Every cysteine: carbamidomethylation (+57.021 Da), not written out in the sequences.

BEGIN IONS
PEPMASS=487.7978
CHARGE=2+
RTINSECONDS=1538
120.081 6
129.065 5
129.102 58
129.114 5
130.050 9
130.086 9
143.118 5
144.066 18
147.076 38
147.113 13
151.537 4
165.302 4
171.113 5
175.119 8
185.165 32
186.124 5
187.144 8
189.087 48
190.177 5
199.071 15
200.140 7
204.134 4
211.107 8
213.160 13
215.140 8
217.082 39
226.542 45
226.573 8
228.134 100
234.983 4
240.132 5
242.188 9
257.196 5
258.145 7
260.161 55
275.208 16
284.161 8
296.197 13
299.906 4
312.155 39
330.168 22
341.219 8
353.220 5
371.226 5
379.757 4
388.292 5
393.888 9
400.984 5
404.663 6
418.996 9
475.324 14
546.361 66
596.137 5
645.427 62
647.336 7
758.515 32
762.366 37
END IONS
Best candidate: DTLVASLKK 99%
Formula: C43H79N11O14
Calculated monoisotopic mass: 973.5808 Da
Error: +0.3 ppm
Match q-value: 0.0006
Protein: NADP-dependent oxidoreductase domain-containing protein (FOMPIDRAFT_1024563, S8DZX5)
Order taken from the database: D1-T2
Fragment assignments: 129.102 (y(1)-H2O) | 130.086 (y(1)-NH3) | 147.113 (y(1)) | 189.087 (a(2)) | 199.071 (b(2)-H2O) | 217.082 (b(2)) | 257.196 (y(2)-H2O) | 258.145 (int(VAS)) | 275.208 (y(2)) | 312.155 (b(3)-H2O) | 330.168 (b(3)) | 371.226 (int(LVAS)) | 379.757 (y(7) 2+) | 388.292 (y(3)) | 475.324 (y(4)) | 546.361 (y(5)) | 645.427 (y(6)) | 758.515 (y(7))

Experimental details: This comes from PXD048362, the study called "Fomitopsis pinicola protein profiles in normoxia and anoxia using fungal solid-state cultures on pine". The sample was taken from Fomitopsis pinicola. Enzyme used for proteolysis: trypsin. Acquired on Orbitrap Exploris 480.